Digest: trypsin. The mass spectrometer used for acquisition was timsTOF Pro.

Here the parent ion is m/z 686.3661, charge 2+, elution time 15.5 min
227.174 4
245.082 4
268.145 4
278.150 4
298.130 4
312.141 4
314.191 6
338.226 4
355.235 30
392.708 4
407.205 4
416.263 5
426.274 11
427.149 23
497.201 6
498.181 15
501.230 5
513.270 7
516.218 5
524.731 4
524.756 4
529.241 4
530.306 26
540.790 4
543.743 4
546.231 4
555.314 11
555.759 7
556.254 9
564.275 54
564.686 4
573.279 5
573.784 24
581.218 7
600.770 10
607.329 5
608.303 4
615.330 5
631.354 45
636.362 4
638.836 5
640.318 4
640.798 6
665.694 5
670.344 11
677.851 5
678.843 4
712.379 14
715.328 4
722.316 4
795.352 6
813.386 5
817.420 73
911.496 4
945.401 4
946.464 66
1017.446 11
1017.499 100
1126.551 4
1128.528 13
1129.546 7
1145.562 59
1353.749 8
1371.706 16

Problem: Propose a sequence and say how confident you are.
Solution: LIQAEDATNLQR (secure, 99%)

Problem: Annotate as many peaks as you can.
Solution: {"1017.499": "y9", "817.420": "y7", "946.464": "y8", "1145.562": "y10", "564.275": "y10-H2O^2+", "631.354": "y5", "355.235": "b3", "530.306": "y4", "1128.528": "y10-NH3", "670.344": "b6", "555.314": "b5", "426.274": "b4", "677.851": "parent-NH3^2+", "573.279": "y10^2+", "416.263": "y3", "227.174": "b2"}

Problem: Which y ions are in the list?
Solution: y3, y4, y5, y7, y8, y9 and y10.

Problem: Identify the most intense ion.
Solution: The m/z 1017.499 peak is y9, meaning the last 9 residues (AEDATNLQR), charge 1+.

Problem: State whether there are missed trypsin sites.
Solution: Zero.

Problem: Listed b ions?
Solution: b2, b3, b4, b5 and b6.